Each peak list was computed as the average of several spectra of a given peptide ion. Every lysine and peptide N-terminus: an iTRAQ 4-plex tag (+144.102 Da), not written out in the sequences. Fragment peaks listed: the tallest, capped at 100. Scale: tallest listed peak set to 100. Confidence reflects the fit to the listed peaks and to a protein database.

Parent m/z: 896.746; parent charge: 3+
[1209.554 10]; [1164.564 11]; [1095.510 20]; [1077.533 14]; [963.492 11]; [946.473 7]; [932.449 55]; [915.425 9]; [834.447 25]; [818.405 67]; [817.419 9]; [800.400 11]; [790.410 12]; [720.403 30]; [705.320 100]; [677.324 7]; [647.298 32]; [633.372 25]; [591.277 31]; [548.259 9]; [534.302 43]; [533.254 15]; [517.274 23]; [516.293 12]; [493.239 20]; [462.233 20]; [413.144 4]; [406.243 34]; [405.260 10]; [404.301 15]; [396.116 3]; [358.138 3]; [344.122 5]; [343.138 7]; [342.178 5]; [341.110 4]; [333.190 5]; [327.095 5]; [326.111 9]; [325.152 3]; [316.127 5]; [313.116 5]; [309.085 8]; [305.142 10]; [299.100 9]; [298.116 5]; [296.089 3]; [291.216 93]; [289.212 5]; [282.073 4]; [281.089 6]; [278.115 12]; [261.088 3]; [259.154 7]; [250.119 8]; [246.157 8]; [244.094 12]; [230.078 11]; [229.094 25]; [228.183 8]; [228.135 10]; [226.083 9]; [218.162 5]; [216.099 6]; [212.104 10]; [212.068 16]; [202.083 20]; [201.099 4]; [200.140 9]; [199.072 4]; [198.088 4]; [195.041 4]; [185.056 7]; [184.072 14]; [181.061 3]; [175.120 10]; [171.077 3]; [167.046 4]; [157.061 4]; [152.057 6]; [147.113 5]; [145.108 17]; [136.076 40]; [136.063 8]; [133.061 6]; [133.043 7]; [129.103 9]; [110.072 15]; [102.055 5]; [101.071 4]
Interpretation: TSEENINYNSNNSNENSVQDK (confidence 99%)
Modified residues: only the fixed ones
Formula: C102[13C]6H170N32[15N]2O46
Share of listed intensity explained: 72%
Ion assignments: 291.216 is y1 | 406.243 is y2 | 534.302 is y3 | 633.372 is y4 | 720.403 is y5 | 834.447 is y6 | 963.492 is y7 | 1077.533 is y8 | 1164.564 is y9 | 246.157 is b1 | 333.190 is b2 | 462.233 is b3 | 591.277 is b4 | 705.320 is b5 | 818.405 is b6 | 932.449 is b7 | 1095.510 is b8 | 1209.554 is b9 | 516.293 is y3-H2O | 517.274 is y3-NH3 | 817.419 is y6-NH3 | 800.400 is b6-H2O | 915.425 is b7-NH3 | 218.162 is a1 | 677.324 is a5 | 790.410 is a6 | 184.072 is internal NS-H2O | 200.140 is internal NI-CO | 201.099 is internal NN-CO | 202.083 is internal NS | 216.099 is internal EN-CO | 226.083 is internal EN-H2O | 228.135 is internal NI | 229.094 is internal NN | 244.094 is internal EN | 250.119 is internal NY-CO | 278.115 is internal NY | 298.116 is internal NSN-H2O | 316.127 is internal NSN | 342.178 is internal NIN | 358.138 is internal NEN | 101.071 is Imm-Q | 102.055 is Imm-E | 136.076 is Imm-Y | 145.108 is tag ion

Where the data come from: Species: Plasmodium falciparum. Ions fragmented via HCD.